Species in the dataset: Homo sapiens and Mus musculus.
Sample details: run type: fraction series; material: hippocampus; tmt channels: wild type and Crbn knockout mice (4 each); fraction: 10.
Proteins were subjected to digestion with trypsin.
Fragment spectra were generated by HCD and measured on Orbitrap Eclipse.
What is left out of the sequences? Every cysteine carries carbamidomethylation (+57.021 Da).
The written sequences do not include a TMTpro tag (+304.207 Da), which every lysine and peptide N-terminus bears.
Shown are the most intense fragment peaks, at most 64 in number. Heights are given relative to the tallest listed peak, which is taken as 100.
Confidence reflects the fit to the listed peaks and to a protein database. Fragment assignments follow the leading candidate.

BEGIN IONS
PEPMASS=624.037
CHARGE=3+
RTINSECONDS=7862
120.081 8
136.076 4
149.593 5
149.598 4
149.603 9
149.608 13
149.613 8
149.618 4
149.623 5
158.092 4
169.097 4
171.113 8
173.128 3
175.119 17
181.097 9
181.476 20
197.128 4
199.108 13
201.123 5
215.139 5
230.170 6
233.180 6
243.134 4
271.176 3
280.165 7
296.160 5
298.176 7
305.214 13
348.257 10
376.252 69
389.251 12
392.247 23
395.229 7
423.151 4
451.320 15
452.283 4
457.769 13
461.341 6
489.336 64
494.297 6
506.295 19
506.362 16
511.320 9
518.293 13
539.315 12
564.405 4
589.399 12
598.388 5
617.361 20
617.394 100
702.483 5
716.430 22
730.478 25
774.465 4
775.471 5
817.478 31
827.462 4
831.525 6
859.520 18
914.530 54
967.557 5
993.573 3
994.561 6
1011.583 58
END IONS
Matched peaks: 158.092 y1-17 | 171.113 internal PT-28 | 173.128 internal TV-28 | 175.119 y1 | 181.097 internal PT-18 | 197.128 internal TL-18 | 199.108 internal PT | 201.123 internal TV | 215.139 internal TL | 243.134 internal LE | 271.176 y2-17 | 280.165 internal PTV-18 | 296.160 internal PPT | 298.176 internal PTV | 305.214 tag ion | 348.257 a1 | 376.252 b1 | 389.251 y3 | 395.229 internal PPTV | 457.769 y8(2+) | 461.341 a2 | 489.336 b2 | 494.297 internal PPTVV | 506.295 y9(2+) | 518.293 y4 | 589.399 a3 | 617.361 y5 | 617.394 b3 | 702.483 a4 | 716.430 y6 | 730.478 b4 | 817.478 y7 | 831.525 a5 | 859.520 b5 | 914.530 y8 | 993.573 y9-18 | 994.561 y9-17 | 1011.583 y9
Match: ALQLEPPTVVETLR
Reliability: 99%
PTMs: only the fixed ones
Calculated monoisotopic mass: 1869.0896 Da
Precursor neutral mass: 1869.089 Da
Termini: one end was not made by the enzyme